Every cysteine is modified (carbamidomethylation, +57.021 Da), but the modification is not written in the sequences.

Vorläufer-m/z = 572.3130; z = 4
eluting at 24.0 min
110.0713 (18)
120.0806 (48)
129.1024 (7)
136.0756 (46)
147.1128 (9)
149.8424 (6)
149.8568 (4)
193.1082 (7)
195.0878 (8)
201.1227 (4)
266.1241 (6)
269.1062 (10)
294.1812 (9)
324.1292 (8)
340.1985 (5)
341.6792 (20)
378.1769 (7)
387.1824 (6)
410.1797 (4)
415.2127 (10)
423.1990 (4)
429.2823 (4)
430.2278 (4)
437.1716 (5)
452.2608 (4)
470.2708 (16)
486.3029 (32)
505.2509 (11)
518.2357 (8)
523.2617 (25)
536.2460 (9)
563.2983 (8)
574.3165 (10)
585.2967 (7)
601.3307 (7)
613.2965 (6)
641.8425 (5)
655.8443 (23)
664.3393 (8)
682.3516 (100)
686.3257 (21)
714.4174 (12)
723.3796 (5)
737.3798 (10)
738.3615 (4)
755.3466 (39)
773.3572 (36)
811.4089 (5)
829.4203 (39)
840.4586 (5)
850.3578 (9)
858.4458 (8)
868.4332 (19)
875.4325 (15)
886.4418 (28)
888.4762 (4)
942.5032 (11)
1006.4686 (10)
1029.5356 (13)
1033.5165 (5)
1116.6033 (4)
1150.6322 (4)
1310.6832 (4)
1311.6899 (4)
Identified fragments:
  110.0713 imm. H
  129.1024 y1-H2O
  136.0756 imm. Y
  147.1128 y1
  195.0878 b2
  324.1292 b3
  423.1990 b4
  486.3029 y3
  574.3165 b11 2+
  601.3307 y4
  655.8443 b12 2+
  714.4174 y5
  737.3798 b13 2+
  1310.6832 b12
  1311.6899 b12 iso1
Possible sequences:
1. GHEVTVLRPSAYYVLDPK(gg)K (prob. 98%)
Mods: a diglycine remnant of ubiquitin on K18
Elemental formula: C104H164N28O30
Precursor mass error: +2.7 ppm
Explained intensity: 24%
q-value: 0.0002
Apparently also in the isolation window: HQGSLYSLFPDHSVK (3+, m/z 572.29): b2 266.1241, b4 410.1797, y4 470.2708, b5 523.2617, y5 585.2967, y6 682.3516, b6 686.3257, b7 773.3572, y7 829.4203, b8 886.4418, y8 942.5032, y9 1029.5356, b9 1033.5165

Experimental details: Taxon: Mus musculus. Conditions of this sample: material: liver tissue; health: hepatocellular carcinoma. Digestion enzyme: trypsin. Mass spectrometer: Orbitrap Fusion. Fragmentation method: HCD.